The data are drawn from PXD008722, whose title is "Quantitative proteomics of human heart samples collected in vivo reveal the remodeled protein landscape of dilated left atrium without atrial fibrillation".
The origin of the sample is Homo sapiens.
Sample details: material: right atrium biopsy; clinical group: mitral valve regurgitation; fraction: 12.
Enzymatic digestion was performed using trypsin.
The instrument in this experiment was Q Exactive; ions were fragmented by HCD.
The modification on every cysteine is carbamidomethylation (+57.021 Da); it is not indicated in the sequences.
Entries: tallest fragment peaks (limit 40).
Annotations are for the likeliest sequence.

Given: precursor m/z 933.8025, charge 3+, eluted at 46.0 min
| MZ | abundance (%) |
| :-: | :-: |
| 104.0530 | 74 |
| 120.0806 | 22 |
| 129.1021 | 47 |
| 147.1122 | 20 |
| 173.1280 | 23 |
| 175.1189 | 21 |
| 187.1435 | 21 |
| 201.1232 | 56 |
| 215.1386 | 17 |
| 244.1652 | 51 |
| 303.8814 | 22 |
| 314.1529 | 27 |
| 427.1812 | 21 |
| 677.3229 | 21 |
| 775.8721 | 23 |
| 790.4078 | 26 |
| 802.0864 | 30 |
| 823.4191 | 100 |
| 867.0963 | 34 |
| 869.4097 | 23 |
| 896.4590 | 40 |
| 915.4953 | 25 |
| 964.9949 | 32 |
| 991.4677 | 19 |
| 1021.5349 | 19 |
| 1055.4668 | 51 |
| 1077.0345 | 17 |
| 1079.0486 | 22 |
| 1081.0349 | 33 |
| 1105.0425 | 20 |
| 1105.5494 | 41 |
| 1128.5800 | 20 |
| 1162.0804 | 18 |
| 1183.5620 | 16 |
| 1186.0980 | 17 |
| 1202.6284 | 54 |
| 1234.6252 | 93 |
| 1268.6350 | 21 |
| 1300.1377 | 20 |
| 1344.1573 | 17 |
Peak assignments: 104.0530 [M immonium], 129.1021 [y1-H2O], 147.1122 [y1], 173.1280 [a2], 201.1232 [b2], 244.1652 [y2], 314.1529 [b3-H2O], 427.1812 [int PDVD], 677.3229 [int PDVDLH], 775.8721 [y14++], 823.4191 [y22+++], 867.0963 [y23+++], 869.4097 [y7], 896.4590 [y16++], 964.9949 [y17++], 991.4677 [y9-CH4SO], 1021.5349 [y18++], 1055.4668 [y9], 1079.0486 [y19++], 1105.0425 [b20++], 1105.5494 [b20++ isotope], 1128.5800 [y20++], 1183.5620 [y10], 1186.0980 [y21++], 1202.6284 [y22-CH4SO++], 1234.6252 [y22++], 1300.1377 [y23++]
Leading candidate: ISMPDVDLHLKGPNVKGEYDVTM[Oxidation]PK
How sure: very high, 99%
Also possible: -
Modifications: oxidation on M23
Elemental formula: C123H199N31O39S2
Precursor error: -4.5 ppm
Share of listed intensity explained: 77%
Bond coverage: 15 of 24
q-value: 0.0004
Protein match: Neuroblast differentiation-associated protein AHNAK (AHNAK, Q09666)
Location: 818-842
Order not shown by the fragments: I1-S2, L10-K11, G12-V15, G17-E18, Y19-D20, V21-M23